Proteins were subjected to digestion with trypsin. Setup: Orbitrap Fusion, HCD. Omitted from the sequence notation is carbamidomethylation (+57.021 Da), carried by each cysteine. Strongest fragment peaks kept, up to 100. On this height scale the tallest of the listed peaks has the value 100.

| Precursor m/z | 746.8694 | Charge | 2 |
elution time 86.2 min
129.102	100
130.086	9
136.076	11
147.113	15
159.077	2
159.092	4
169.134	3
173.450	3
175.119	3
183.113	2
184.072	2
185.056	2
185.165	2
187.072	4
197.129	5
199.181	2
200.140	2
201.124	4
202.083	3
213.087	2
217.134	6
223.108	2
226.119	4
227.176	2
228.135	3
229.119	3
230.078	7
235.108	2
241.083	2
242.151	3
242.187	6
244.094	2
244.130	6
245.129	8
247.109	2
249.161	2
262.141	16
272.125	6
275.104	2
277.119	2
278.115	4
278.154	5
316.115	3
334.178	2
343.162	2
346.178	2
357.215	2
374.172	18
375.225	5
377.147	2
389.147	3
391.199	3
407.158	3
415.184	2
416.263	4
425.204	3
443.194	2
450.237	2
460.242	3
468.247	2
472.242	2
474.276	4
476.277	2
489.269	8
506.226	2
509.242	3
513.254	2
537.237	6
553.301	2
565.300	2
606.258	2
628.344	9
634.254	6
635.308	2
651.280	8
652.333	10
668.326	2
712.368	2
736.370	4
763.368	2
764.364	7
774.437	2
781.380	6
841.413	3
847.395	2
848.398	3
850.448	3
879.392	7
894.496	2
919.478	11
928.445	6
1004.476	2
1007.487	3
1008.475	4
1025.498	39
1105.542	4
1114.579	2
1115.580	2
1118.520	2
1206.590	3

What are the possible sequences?
(pyro)-QDLKPFEYNLDK 99%

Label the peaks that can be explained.
147.113 y_1
262.141 y_2
375.225 y_3
489.269 y_4
652.333 y_5
781.380 y_6
928.445 y_7
1025.498 y_8
513.254 y_8++
468.247 b_4
565.300 b_5
712.368 b_6
841.413 b_7
1004.476 b_8
1118.520 b_9
129.102 y_1-H2O
130.086 y_1-NH3
244.130 y_2-H2O
357.215 y_3-H2O
472.242 y_4-NH3
635.308 y_5-NH3
763.368 y_6-H2O
1007.487 y_8-H2O
1008.475 y_8-NH3
450.237 b_4-H2O
343.162 internal NLD
374.172 internal PFE
389.147 internal EYN-H2O
391.199 internal YNL
407.158 internal EYN
506.226 internal YNLD
537.237 internal PFEY
651.280 internal PFEYN
764.364 internal PFEYNL
136.076 immonium Y

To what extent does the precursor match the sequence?
Error -0.2 ppm vs. calculated m/z 746.8696.